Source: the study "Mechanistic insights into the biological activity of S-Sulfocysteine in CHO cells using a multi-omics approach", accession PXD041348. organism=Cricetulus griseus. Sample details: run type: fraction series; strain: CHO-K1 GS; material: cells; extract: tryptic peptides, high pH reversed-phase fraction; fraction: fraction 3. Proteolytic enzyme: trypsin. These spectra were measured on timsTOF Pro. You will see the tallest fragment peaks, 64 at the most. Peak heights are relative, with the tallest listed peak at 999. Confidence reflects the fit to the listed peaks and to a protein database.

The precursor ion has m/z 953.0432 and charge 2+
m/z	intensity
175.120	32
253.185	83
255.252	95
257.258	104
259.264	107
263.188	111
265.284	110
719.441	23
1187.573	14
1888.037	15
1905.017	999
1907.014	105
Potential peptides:
  [TMTpro]-VGLLENANPLIYER (confidence 0.60)
Annotated peaks: 175.120 (y1)